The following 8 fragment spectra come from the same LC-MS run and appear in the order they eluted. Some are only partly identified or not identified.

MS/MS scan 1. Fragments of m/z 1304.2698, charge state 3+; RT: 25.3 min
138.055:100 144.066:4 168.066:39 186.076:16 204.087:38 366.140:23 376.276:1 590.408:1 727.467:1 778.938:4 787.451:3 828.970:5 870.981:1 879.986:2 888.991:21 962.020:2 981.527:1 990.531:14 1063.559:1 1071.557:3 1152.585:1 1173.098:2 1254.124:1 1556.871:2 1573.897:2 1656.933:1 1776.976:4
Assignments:
mz,ion
376.276,y1
590.408,y3
727.467,y4
138.055,oxonium HexNAc fragment
144.066,oxonium HexNAc fragment
168.066,oxonium HexNAc-2H2O
186.076,oxonium HexNAc-H2O
204.087,oxonium HexNAc
366.140,oxonium HexHexNAc
787.451,Y0(2+)
888.991,Y1(2+)
962.020,Y1+Fuc(2+)
990.531,Y2(2+)
1063.559,Y2+Fuc(2+)
1071.557,Y3(2+)
1152.585,Y4(2+)
1573.897,Y0
1776.976,Y1
Putative peptide: [TMT6plex]-STEVSNHTLK[TMT6plex] carrying about 2337 Da of N-glycan of unsettled composition - 90%

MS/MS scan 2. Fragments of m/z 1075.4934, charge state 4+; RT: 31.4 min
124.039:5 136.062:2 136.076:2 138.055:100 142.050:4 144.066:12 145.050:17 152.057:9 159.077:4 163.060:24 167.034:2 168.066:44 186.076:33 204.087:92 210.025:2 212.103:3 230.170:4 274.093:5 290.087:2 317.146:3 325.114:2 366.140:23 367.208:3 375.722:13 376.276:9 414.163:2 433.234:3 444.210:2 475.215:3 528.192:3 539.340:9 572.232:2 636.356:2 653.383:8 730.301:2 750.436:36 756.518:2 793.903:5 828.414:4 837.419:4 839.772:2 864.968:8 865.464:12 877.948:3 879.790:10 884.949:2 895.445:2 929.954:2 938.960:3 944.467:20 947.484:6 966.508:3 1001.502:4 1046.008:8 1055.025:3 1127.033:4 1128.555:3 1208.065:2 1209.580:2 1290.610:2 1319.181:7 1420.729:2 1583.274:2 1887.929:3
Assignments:
mz,ion
376.276,y1
539.340,y2
653.383,y3
750.436,y4
375.722,y4(2+)
865.464,y5
433.234,y5(2+)
636.356,y3-NH3
367.208,y4-NH3(2+)
138.055,oxonium HexNAc fragment
144.066,oxonium HexNAc fragment
168.066,oxonium HexNAc-2H2O
186.076,oxonium HexNAc-H2O
204.087,oxonium HexNAc
366.140,oxonium HexHexNAc
528.192,oxonium Hex2HexNAc
879.790,Y1(3+)
947.484,Y2(3+)
1001.502,Y3(3+)
1319.181,Y1(2+)
1420.729,Y2(2+)
212.103,PN internal
444.210,NVTE internal
136.076,imm(Y)
230.170,tag ion
Putative peptide: [TMT6plex]-SGNRPNVTEAQSVDPNYK[TMT6plex], glycosylated (about 1865 Da of glycan, composition uncertain) - 90%

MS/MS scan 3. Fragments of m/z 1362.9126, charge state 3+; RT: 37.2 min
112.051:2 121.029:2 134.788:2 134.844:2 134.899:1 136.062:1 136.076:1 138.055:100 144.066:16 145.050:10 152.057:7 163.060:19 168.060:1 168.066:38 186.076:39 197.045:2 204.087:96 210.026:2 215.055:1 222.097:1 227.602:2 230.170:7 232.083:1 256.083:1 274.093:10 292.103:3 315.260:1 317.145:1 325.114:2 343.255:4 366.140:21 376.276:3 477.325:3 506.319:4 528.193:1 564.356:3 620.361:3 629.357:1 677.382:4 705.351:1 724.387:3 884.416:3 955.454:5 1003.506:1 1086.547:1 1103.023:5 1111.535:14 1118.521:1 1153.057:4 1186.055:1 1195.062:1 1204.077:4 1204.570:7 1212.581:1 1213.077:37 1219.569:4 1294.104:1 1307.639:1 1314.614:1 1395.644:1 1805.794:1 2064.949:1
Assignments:
mz,ion
376.276,y1
477.325,y2
564.356,y3
724.387,y4
884.416,y5
955.454,y6
1118.521,y7
1219.569,y8
343.255,b1
506.319,b2
620.361,b3
677.382,b4
1003.506,b7
1086.547,b8-H2O
315.260,a1
138.055,oxonium HexNAc fragment
144.066,oxonium HexNAc fragment
168.066,oxonium HexNAc-2H2O
186.076,oxonium HexNAc-H2O
204.087,oxonium HexNAc
366.140,oxonium HexHexNAc
528.193,oxonium Hex2HexNAc
1111.535,Y0(2+)
1213.077,Y1(2+)
1314.614,Y2(2+)
1395.644,Y3(2+)
136.076,imm(Y)
230.170,tag ion
Putative peptide: [TMT6plex]-LYNGPNDTYAC[Carbamidomethyl]C[Carbamidomethyl]STK[TMT6plex] plus an N-glycan near 1865 Da; its composition is open - 90%

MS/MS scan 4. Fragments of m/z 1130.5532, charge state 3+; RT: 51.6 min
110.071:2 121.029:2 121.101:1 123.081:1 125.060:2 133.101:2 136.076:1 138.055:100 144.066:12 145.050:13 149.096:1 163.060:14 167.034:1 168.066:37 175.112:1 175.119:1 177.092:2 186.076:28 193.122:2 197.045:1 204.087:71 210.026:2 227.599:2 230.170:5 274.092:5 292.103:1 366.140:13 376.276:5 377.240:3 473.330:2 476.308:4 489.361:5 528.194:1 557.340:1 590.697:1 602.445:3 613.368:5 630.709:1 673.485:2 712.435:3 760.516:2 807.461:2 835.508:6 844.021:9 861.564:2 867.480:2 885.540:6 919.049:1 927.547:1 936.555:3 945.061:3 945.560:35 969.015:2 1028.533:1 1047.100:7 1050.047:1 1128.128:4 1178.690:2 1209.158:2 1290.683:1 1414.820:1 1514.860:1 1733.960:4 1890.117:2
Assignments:
mz,ion
376.276,y1
489.361,y2
602.445,y3
673.485,y4
760.516,y5
861.564,y6
377.240,b1
476.308,b2
613.368,b3
712.435,b4
138.055,oxonium HexNAc fragment
144.066,oxonium HexNAc fragment
168.066,oxonium HexNAc-2H2O
186.076,oxonium HexNAc-H2O
204.087,oxonium HexNAc
366.140,oxonium HexHexNAc
528.194,oxonium Hex2HexNAc
630.709,Y1(3+)
844.021,Y0(2+)
945.560,Y1(2+)
1047.100,Y2(2+)
1128.128,Y3(2+)
1209.158,Y4(2+)
1890.117,Y1
110.071,imm(H)
230.170,tag ion
Putative peptide: [TMT6plex]-FVHVNTSAILK[TMT6plex] carrying about 1703 Da of N-glycan of unsettled composition - 90%

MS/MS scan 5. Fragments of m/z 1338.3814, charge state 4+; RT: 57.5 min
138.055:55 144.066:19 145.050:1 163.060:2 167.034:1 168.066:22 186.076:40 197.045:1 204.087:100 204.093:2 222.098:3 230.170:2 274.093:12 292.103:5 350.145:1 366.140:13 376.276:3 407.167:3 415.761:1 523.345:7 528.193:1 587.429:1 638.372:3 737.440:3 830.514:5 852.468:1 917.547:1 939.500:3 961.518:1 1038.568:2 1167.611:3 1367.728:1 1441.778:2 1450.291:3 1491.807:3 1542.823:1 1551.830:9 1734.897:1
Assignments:
mz,ion
376.276,y1
523.345,y2
638.372,y3
737.440,y4
852.468,y5
939.500,y6
1038.568,y7
1167.611,y8
1367.728,y10
587.429,b1
830.514,b3
415.761,b3(2+)
917.547,b4
138.055,oxonium HexNAc fragment
144.066,oxonium HexNAc fragment
168.066,oxonium HexNAc-2H2O
186.076,oxonium HexNAc-H2O
204.087,oxonium HexNAc
274.093,oxonium NeuAc-H2O
292.103,oxonium NeuAc
366.140,oxonium HexHexNAc
528.193,oxonium Hex2HexNAc
1450.291,Y0(2+)
1551.830,Y1(2+)
230.170,tag ion
Putative peptide: [TMT6plex]-K[TMT6plex]QDSPQYNLSIEVSDVDFK[TMT6plex] with an N-glycan of about 2450 Da, composition not settled, taking the precursor as the M+1 isotope peak - 90%

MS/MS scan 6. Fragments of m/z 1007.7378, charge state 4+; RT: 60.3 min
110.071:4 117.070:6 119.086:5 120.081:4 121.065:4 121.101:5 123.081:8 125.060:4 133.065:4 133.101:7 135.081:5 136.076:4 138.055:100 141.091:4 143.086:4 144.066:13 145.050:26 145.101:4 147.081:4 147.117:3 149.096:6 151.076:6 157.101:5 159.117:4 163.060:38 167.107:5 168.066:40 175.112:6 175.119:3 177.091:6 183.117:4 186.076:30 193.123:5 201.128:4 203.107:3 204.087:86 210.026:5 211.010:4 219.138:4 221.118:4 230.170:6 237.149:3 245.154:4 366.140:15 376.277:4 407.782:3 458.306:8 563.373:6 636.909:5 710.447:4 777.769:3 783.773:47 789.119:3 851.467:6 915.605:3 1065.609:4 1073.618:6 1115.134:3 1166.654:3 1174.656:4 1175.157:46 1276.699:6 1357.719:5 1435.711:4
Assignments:
mz,ion
175.119,y1
407.782,b3(2+)
915.605,b4
458.306,b4(2+)
563.373,b6(2+)
636.909,b7(2+)
710.447,b8(2+)
138.055,oxonium HexNAc fragment
144.066,oxonium HexNAc fragment
168.066,oxonium HexNAc-2H2O
186.076,oxonium HexNAc-H2O
204.087,oxonium HexNAc
366.140,oxonium HexHexNAc
783.773,Y1(3+)
851.467,Y2(3+)
1073.618,Y0(2+)
1175.157,Y1(2+)
1276.699,Y2(2+)
1357.719,Y3(2+)
120.081,imm(F)
136.076,imm(Y)
230.170,tag ion
Putative peptide: [TMT6plex]-K[TMT6plex]QVTPLFFYFQNR plus an N-glycan near 1882 Da; its composition is open - 90%

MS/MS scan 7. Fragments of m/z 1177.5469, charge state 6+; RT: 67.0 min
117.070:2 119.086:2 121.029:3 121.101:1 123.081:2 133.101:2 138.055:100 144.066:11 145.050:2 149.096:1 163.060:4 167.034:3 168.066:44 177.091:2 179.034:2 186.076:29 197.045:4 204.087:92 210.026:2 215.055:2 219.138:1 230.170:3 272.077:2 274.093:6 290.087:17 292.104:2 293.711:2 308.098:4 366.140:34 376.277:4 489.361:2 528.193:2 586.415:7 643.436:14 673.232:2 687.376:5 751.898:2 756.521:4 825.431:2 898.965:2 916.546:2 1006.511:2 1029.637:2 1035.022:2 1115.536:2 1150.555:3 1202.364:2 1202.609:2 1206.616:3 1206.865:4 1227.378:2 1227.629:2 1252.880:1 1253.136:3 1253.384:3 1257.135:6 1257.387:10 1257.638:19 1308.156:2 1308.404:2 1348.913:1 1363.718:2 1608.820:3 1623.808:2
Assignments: none
Putative peptide: unassigned

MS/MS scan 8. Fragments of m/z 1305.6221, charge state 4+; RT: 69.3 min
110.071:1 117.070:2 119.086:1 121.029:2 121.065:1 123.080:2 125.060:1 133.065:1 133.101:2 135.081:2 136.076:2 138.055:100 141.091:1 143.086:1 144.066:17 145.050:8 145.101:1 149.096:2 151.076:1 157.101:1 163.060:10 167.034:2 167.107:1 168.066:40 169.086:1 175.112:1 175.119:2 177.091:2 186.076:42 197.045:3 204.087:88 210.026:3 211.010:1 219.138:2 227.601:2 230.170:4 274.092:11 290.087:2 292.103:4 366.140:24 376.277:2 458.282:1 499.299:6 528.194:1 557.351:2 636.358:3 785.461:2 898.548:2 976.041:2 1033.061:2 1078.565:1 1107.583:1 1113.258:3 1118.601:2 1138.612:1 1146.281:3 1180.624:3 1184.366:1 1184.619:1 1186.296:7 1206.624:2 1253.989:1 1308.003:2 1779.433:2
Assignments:
mz,ion
175.119,y1
499.299,y4
636.358,y5
458.282,b2
557.351,b3
785.461,b5
898.548,b6
976.041,b12(2+)
1033.061,b13(2+)
1138.612,b15(2+)
138.055,oxonium HexNAc fragment
144.066,oxonium HexNAc fragment
168.066,oxonium HexNAc-2H2O
186.076,oxonium HexNAc-H2O
204.087,oxonium HexNAc
366.140,oxonium HexHexNAc
528.194,oxonium Hex2HexNAc
1118.601,Y0(3+)
1186.296,Y1(3+)
1253.989,Y2(3+)
1308.003,Y3(3+)
110.071,imm(H)
136.076,imm(Y)
230.170,tag ion
Putative peptide: [TMT6plex]-DLVVELYSQWMK[TMT6plex]NPNNNTIHPNLR, glycosylated (about 1865 Da of glycan, composition uncertain), taking the precursor as the M+1 isotope peak - 90%

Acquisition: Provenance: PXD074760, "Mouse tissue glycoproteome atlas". Organism(s): Mus musculus. This study builds a tissue-resolved N-glycoproteome and proteome atlas of adult male and female C57BL/6N mice across 19 tissues to find sex-linked glycosylation differences. For each tissue, digests from five male and five female mice plus a pooled reference were TMT11plex-labelled, then analysed as HILIC-enriched glycopeptide and unenriched peptide fractions. The proteins had been digested by trypsin. Fragment spectra were generated by HCD and measured on Orbitrap Exploris 240.